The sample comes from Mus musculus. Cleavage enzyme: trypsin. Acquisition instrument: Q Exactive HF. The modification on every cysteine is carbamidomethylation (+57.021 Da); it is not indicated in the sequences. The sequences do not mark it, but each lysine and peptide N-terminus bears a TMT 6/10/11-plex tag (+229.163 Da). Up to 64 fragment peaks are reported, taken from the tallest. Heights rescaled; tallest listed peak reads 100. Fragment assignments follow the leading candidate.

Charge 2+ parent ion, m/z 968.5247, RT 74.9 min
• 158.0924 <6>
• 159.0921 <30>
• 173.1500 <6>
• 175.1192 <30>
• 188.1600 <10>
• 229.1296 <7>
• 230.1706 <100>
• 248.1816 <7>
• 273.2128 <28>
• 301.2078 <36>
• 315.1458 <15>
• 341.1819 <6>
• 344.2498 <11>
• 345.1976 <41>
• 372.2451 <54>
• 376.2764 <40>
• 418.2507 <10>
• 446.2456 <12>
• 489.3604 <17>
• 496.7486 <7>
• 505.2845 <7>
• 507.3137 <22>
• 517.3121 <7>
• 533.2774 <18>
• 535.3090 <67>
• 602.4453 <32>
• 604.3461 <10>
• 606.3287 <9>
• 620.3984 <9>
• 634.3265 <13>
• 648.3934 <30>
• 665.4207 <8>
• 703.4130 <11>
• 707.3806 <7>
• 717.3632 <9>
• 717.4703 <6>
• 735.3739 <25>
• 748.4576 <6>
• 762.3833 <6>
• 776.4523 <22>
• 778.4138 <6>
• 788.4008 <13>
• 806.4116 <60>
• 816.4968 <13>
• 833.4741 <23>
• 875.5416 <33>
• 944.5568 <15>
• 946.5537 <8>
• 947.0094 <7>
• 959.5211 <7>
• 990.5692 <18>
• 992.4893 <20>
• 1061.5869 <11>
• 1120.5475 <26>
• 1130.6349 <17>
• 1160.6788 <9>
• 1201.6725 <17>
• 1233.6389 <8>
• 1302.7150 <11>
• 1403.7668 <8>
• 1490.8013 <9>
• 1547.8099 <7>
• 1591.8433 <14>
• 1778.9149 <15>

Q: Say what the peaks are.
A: 158.0924 y1-NH3+, 159.0921 imm. W, 175.1192 y1+, 229.1296 y2-NH3+, 230.1706 intact tag, 315.1458 WQ internal, 345.1976 b1+, 418.2507 a2+, 446.2456 b2+, 505.2845 a3+, 517.3121 y5+, 533.2774 b3+, 604.3461 y6+, 606.3287 a4+, 634.3265 b4+, 703.4130 y7+, 707.3806 a5+, 717.3632 b5-H2O+, 735.3739 b5+, 778.4138 a6+, 788.4008 b6-H2O+, 806.4116 b6+, 816.4968 y8+, 944.5568 y9+, 959.5211 parent-H2O++, 992.4893 b7+, 1120.5475 b8+, 1130.6349 y10+, 1201.6725 y11+, 1233.6389 b9+, 1302.7150 y12+, 1403.7668 y13+, 1490.8013 y14+

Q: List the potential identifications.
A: DTSTTAWQIVSATVAR
Assignment confidence: 99%

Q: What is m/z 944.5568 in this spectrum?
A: At m/z 944.5568: y9+, corresponding to the last 9 residues (QIVSATVAR), charge 1+.

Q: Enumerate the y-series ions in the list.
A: y1, y5, y6, y7, y8, y9, y10, y11, y12, y13 and y14.

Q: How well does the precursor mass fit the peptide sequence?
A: The m/z calculates to 968.5205, so the error is +4.3 ppm.

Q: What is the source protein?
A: Titin (Ttn, A2ASS6), residues 24071 to 24086.